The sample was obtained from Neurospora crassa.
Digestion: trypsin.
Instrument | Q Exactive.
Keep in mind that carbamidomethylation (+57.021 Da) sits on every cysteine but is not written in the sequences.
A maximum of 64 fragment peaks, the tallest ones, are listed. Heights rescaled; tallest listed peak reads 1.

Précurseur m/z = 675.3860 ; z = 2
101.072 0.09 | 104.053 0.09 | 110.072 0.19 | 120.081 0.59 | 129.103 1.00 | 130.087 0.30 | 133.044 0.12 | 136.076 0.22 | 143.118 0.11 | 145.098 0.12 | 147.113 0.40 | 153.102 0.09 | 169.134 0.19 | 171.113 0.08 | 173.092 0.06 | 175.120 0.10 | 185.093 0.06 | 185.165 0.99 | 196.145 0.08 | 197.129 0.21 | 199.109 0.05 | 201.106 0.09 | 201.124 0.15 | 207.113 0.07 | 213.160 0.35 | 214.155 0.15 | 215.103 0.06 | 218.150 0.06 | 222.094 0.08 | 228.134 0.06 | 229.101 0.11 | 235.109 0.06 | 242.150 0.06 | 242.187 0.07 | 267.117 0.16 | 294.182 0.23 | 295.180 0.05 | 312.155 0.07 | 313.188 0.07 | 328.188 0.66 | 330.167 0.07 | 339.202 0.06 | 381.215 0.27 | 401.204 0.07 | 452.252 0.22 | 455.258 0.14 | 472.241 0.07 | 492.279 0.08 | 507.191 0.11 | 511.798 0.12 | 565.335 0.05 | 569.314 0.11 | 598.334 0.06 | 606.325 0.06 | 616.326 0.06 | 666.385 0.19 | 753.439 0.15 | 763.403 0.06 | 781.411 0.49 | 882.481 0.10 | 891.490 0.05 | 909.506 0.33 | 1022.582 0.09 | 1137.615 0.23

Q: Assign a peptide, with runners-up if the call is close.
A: LVDLKDTIASFK (confidence 99%)

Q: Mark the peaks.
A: 120.08 -> imm. F | 129.10 -> y1-18 | 130.09 -> y1-17 | 147.11 -> y1 | 185.17 -> a2 | 207.11 -> int(SF-28) | 213.16 -> b2 | 215.10 -> int(VD) | 235.11 -> int(SF) | 242.19 -> int(LK) | 294.18 -> y2 | 312.16 -> int(DTI-18) | 328.19 -> b3 | 330.17 -> int(DTI) | 381.22 -> y3 | 401.20 -> int(DTIA) | 452.25 -> y4 | 455.26 -> y8^2+ | 472.24 -> int(DLKD) | 511.80 -> y9^2+ | 565.34 -> y5 | 569.31 -> y10^2+ | 666.39 -> y6 | 763.40 -> y7-18 | 781.41 -> y7 | 891.49 -> y8-18 | 909.51 -> y8 | 1022.58 -> y9 | 1137.62 -> y10

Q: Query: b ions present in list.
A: b2 and b3.

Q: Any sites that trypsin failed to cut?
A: 1 (after K5).